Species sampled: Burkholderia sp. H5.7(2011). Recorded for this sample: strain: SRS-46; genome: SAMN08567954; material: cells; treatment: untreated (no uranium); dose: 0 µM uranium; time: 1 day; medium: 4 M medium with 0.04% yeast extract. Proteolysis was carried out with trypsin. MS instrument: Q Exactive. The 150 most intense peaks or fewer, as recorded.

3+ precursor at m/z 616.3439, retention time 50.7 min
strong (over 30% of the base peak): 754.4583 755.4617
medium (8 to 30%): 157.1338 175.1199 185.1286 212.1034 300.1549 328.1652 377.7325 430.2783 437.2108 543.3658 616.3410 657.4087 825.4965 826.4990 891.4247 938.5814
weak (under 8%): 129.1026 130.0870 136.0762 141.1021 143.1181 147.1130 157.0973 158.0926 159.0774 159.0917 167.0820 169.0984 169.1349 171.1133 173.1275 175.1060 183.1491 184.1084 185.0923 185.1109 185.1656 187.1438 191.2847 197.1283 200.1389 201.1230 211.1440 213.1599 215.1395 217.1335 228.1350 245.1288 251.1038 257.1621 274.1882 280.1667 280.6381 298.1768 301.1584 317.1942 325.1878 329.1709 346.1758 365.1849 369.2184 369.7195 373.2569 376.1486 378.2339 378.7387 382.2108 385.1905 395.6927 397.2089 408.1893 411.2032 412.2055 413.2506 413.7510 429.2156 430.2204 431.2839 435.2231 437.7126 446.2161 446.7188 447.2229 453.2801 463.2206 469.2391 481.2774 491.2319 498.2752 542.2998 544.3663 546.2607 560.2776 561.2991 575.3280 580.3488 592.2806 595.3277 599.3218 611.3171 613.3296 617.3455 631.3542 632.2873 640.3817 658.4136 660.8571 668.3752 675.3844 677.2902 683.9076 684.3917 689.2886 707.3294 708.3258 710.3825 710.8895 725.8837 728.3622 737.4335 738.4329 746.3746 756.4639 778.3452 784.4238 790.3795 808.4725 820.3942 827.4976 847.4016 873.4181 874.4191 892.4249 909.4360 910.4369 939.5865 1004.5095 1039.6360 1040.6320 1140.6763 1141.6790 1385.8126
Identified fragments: 175.1199 (y1 +R); 274.1882 (y2 +V); 373.2569 (y3 +V); 430.2783 (y4 +G); 543.3658 (y5 +L); 657.4087 (y6 +N); 754.4583 (y7 +P); 377.7325 (y7²⁺); 825.4965 (y8 +A); 413.2506 (y8²⁺); 938.5814 (y9 +L); 1039.6360 (y10 +T); 1140.6763 (y11 +T); 185.1286 (b2 +IA); 300.1549 (b3 +D); 463.2206 (b4 +Y); 560.2776 (b5 +P); 909.4360 (b8 +FTT); 158.0926 (y1-NH3); 257.1621 (y2-NH3); 640.3817 (y6-NH3); 737.4335 (y7-NH3); 369.2184 (y7-NH3²⁺); 808.4725 (y8-NH3); 683.9076 (y13-H2O²⁺); 684.3917 (y13-NH3²⁺); 790.3795 (b7-H2O); 891.4247 (b8-H2O); 1004.5095 (b9-H2O); 157.1338 (a2); 435.2231 (a4); 616.3410 (precursor³⁺); 129.1026 (int(GV-CO)); 141.1021 (int(AP-CO)); 143.1181 (int(LG-CO)); 157.0973 (int(GV)); 169.0984 (int(AP)); 171.1133 (int(LG)); 184.1084 (int(PN-CO)); 187.1438 (int(TL-CO)); 197.1283 (int(TL-H2O)); 200.1389 (int(NL-CO)); 212.1034 (int(PN)); 215.1395 (int(TL)); 217.1335 (int(PF-CO)); 228.1350 (int(NL)); 245.1288 (int(PF)); 325.1878 (int(PNL)); 328.1652 (int(PFT-H2O)); 346.1758 (int(PFT)); 376.1486 (int(DYP)); 382.2108 (int(PNLG)); 447.2229 (int(PFTT)); 481.2774 (int(PNLGV)); 580.3488 (int(PNLGVV)); 136.0762 (immonium Y); 301.1584 (b3 isotope); 329.1709 (int(PFT-H2O) isotope); 369.7195 (y7-NH3²⁺ isotope); 378.2339 (y7²⁺ isotope); 378.7387 (y7²⁺ 2nd isotope); 413.7510 (y8²⁺ isotope); 431.2839 (y4 isotope); 544.3663 (y5 isotope); 658.4136 (y6 isotope); 738.4329 (y7-NH3 isotope); 755.4617 (y7 isotope); 756.4639 (y7 2nd isotope); 826.4990 (y8 isotope); 827.4976 (y8 2nd isotope); 892.4249 (b8-H2O isotope); 910.4369 (b8 isotope); 939.5865 (y9 isotope); 1040.6320 (y10 isotope); 1141.6790 (y11 isotope)
Sequences that fit:
#1 IADYPFTTLAPNLGVVR (99%)
Modified residues: none
Molecular formula: C86H135N21O24
Calculated mass: 1845.9989 Da
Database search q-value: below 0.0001
Neutral mass: 1846.010 Da
Order taken from the database: I1-A2